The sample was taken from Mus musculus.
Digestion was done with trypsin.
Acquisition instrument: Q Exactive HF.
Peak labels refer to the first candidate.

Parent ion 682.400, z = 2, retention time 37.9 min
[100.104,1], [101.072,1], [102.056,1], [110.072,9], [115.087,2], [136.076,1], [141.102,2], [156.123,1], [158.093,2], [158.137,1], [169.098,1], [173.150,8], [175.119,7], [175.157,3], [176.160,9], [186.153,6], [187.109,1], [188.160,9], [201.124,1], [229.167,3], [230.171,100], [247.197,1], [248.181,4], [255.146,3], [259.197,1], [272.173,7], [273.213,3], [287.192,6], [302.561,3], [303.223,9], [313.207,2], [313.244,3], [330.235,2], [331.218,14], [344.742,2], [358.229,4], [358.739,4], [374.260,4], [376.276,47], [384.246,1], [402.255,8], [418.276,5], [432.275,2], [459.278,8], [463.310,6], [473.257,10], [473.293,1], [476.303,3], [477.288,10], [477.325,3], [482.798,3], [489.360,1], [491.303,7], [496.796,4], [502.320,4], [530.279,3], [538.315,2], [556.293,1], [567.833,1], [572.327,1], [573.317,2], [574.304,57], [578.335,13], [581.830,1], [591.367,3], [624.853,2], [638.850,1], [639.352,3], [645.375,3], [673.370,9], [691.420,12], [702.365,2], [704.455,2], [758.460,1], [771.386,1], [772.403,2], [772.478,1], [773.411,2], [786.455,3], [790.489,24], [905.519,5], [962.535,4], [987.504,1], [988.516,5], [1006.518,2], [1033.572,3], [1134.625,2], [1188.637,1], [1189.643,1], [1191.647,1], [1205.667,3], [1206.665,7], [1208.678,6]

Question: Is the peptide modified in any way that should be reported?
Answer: Yes. Modification list: a TMT 6/10/11-plex tag on the N-terminus, deamidation on N4 and a TMT 6/10/11-plex tag on K9.

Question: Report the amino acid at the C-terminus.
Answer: K, that is, lysine.

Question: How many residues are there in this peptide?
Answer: 9 residues long.

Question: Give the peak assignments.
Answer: y1 +K(+229.16) at 376.276; y2 +D at 491.303; y3 +S at 578.335; y4 +L at 691.420; y5 +V at 790.489; y6 +N(+0.98) at 905.519; y7 +G at 962.535; y8 +A at 1033.572; b1 +(+229.16)-T at 331.218; b2 +A at 402.255; b3 +G at 459.278; b4 +N(+0.98) at 574.304; b5 +V at 673.370; b6 +L at 786.455; b8 +SD at 988.516; y2-H2O at 473.293; y5-H2O at 772.478; y7-NH3++ at 473.257; b2-H2O at 384.246; b4-H2O at 556.293; a1 at 303.223; a2 at 374.260; a5 at 645.375; a6 at 758.460; int. LS at 201.124; cleaved tag at 230.171

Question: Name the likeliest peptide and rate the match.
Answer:
  (+229.16)-TAGN(+0.98)VLSDK(+229.16), 99%

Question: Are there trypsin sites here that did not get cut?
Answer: None.

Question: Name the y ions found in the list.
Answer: y1, y2, y3, y4, y5, y6, y7 and y8.

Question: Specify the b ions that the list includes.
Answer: b1, b2, b3, b4, b5, b6 and b8.